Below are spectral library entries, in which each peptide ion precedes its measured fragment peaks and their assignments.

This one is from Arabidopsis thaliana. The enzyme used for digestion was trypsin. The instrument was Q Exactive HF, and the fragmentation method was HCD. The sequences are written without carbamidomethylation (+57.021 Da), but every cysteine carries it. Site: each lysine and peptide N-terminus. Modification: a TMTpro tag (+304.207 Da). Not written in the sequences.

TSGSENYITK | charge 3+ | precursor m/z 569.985
101.07 ... 5
102.06 ... 18 immonium E
110.07 ... 60
116.07 ... 4
119.05 ... 7
120.08 ... 21
136.08 ... 100 immonium Y
139.09 ... 5
158.09 ... 7
167.08 ... 6
169.13 ... 14
173.09 ... 5
173.13 ... 4
175.12 ... 31
185.09 ... 4
197.13 ... 8
199.07 ... 6
213.07 ... 9
217.13 ... 11
226.08 ... 7
230.10 ... 5
230.17 ... 30
232.18 ... 8
240.08 ... 4
240.10 ... 4
241.06 ... 7
244.09 ... 4
245.13 ... 5
249.16 ... 4
250.12 ... 5
281.18 ... 8
295.17 ... 14
296.17 ... 4
305.21 ... 31 cleaved tag
344.12 ... 4
359.70 ... 10
368.21 ... 4
374.69 ... 4
375.23 ... 4
388.29 ... 11
404.28 ... 4
405.16 ... 11
406.26 ... 13 b1
420.24 ... 4
423.72 ... 6
424.29 ... 8
450.32 ... 5
451.32 ... 84 y1
452.28 ... 31
458.31 ... 13
461.31 ... 5
472.23 ... 5
472.73 ... 4
481.24 ... 20
493.29 ... 7 b2
508.34 ... 5
522.25 ... 5
548.38 ... 4
550.32 ... 19 b3
550.39 ... 26
552.37 ... 82 y2
561.35 ... 5
564.41 ... 8
575.35 ... 4
589.34 ... 14
609.35 ... 5 a4
619.34 ... 11 b4-H2O
632.37 ... 19
637.35 ... 24 b4
649.46 ... 5
651.44 ... 10
665.45 ... 17 y3
679.34 ... 5
680.34 ... 7
690.39 ... 4
703.43 ... 9
718.39 ... 8
733.42 ... 23
738.40 ... 7 a5
746.51 ... 12
748.38 ... 4 b5-H2O
766.39 ... 36 b5
816.52 ... 5
852.44 ... 8
880.45 ... 40
880.52 ... 8
881.44 ... 5
881.52 ... 13
961.49 ... 4
977.54 ... 8
978.54 ... 9
979.53 ... 10
981.54 ... 12
982.54 ... 14
982.65 ... 4
983.65 ... 4
984.63 ... 6
985.62 ... 4
1015.50 ... 6 a7
1043.50 ... 6 b7
Certainty: very high, 99%